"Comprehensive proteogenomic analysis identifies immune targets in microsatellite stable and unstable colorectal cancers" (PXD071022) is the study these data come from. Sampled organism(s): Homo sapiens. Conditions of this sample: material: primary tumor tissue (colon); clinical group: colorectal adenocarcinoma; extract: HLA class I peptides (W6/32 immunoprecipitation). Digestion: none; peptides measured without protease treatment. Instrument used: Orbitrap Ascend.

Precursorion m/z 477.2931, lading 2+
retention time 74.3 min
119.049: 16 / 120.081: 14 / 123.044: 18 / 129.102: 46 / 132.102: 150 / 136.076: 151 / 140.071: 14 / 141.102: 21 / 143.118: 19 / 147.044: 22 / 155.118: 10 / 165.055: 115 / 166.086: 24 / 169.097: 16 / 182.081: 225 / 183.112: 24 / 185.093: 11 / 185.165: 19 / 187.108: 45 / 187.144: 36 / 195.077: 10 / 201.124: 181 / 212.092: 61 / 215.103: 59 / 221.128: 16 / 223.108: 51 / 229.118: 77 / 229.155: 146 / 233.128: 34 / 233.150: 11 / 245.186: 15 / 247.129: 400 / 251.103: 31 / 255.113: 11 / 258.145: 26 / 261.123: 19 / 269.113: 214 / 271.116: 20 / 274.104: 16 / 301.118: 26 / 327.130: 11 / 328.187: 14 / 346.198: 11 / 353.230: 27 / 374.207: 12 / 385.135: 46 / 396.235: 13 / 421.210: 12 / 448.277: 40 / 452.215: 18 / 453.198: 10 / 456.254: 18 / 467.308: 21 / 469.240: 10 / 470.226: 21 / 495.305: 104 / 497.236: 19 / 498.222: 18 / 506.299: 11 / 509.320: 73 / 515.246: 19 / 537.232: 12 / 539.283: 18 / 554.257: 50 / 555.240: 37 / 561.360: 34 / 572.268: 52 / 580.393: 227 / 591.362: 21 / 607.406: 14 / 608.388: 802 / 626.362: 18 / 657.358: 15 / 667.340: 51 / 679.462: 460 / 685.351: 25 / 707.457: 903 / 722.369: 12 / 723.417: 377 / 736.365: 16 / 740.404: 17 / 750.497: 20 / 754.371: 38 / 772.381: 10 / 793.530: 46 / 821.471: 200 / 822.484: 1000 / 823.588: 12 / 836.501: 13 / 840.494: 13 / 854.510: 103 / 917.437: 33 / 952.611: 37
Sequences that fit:
#1 VPRAALVDL 99%
PTMs: none; Monoisotopic mass: 952.5706 Da
Assigned peaks: [(132.102, "y1"), (247.129, "y2"), (346.198, "y3"), (854.510, "y8"), (353.230, "b3"), (495.305, "b5"), (608.388, "b6"), (707.457, "b7"), (822.484, "b8"), (229.118, "y2-H2O"), (328.187, "y3-H2O"), (836.501, "y8-H2O"), (591.362, "b6-NH3"), (467.308, "a5"), (580.393, "a6"), (679.462, "a7"), (187.108, "internal VD-CO"), (215.103, "internal VD"), (396.235, "internal PRAA"), (509.320, "internal PRAAL")]